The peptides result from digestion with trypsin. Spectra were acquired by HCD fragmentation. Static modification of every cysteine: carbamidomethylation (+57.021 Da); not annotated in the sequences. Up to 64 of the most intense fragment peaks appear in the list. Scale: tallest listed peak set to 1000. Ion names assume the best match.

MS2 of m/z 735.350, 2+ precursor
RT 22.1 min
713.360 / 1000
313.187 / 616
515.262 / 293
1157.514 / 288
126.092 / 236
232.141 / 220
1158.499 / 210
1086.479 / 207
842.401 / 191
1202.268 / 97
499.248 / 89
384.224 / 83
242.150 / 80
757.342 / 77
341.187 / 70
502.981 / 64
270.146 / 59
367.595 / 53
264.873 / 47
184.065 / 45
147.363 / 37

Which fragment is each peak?
y2 = 232.141, y5 = 515.262, y7 = 713.360, y8 = 842.401, y10 = 1086.479, y11 = 1157.514, b3 = 313.187, b4 = 384.224, b5 = 499.248, b7 = 757.342, TPA internal = 270.146

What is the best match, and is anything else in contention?
  (ac)-AAKADEEPTPADGR, confident

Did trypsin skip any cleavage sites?
The count is 1, after K3.